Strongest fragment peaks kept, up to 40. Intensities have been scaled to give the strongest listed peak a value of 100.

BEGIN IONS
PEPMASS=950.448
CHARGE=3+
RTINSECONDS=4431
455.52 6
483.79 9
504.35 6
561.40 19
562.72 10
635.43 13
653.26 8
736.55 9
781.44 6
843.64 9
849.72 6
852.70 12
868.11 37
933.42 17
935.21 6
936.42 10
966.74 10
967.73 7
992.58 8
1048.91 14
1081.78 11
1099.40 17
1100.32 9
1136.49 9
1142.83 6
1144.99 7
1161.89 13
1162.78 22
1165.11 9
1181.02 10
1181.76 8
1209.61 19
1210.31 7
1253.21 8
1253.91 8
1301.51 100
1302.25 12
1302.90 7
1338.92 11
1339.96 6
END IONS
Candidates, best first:
* M[Oxidation]TPSGYTLDQC[Carbamidomethyl]IQTGVDNPGH[Carbamidomethyl]PFIK [long shot]
* M[Oxidation]TPSGYTLDQC[Carbamidomethyl]IQTGVDNPGHPFIK[Carbamidomethyl] [long shot]
Observed mass: 2848.322 Da
Annotation for the leading candidate: 1301.51 [y23 2+]; 868.11 [y23 3+]; 1162.78 [y10-H2O]; 1099.40 [y19 2+]; 1048.91 [y18 2+]; 635.43 [b6-H2O]; 852.70 [y7]; 1081.78 [y9]; 1338.92 [y12]; 1181.02 [y20 2+]; 966.74 [y8]; 736.55 [b7-H2O]; 967.73 [y8 M+1]; 849.72 [b8-H2O]; 1339.96 [y12 M+1]

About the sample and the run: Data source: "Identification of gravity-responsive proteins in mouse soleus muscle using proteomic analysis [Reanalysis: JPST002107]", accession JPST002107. The sample analysed here came from Mus musculus. Digestion protease: trypsin. Spectrometer: LTQ Orbitrap Elite. Fragment m/z values are accurate only to about 0.5.